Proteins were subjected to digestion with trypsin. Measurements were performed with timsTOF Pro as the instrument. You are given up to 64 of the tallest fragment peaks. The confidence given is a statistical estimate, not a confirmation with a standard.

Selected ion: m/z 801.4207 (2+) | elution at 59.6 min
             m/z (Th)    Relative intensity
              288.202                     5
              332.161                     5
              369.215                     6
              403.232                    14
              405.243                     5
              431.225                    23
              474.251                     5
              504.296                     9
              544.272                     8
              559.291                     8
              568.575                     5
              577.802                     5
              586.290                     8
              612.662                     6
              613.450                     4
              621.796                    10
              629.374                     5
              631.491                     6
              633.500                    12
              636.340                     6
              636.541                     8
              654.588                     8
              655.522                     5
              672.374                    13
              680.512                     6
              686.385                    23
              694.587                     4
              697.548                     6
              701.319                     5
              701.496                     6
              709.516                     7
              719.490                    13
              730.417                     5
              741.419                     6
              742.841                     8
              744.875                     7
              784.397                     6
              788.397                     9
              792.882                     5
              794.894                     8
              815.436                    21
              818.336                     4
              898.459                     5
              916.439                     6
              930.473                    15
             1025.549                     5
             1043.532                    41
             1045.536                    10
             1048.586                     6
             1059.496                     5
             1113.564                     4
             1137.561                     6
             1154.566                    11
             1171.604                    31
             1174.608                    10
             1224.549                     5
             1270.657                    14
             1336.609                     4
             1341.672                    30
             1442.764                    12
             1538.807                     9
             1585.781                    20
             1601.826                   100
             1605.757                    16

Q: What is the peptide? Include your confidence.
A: LM(+15.99)AVQLDEGGGNLLR
Estimated confidence: almost certain, 99%
Other contenders: -

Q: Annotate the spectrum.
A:
precursor: 1601.826
y10: 1043.532
y11: 1171.604
b4: 431.225
y7: 686.385
y8: 815.436
y9: 930.473
y12: 1270.657
b6: 672.374
y11-NH3: 1154.566
b5: 559.291
y14 2+: 744.875
b8: 916.439
b3: 332.161
y2: 288.202
y11-NH3 2+: 577.802
y10-H2O: 1025.549
y6: 629.374